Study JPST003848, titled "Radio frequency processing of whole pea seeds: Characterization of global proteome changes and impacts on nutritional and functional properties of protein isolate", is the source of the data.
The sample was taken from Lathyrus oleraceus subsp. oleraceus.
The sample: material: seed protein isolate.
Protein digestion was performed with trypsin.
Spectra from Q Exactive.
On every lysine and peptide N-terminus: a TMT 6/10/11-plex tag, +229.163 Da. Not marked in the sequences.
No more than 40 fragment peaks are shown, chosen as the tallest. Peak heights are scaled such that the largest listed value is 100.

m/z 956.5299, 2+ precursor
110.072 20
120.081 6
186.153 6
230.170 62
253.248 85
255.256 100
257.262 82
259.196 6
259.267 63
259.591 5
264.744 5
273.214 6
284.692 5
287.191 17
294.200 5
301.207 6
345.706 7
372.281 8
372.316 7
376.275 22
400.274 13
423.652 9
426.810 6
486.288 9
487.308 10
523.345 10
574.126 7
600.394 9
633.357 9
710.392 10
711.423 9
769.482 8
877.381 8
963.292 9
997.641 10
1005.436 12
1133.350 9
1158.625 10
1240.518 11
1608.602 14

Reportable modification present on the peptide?
No, nothing to report.

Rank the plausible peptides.
* GISLTGEQWSTFK	99%

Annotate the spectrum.
m/z 120.08: imm. F
m/z 230.17: whole tag
m/z 259.20: a1
m/z 287.19: b1
m/z 372.28: a2
m/z 376.28: y1
m/z 400.27: b2
m/z 487.31: b3
m/z 523.35: y2
m/z 600.39: b4
m/z 711.42: y4

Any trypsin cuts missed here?
No missed sites.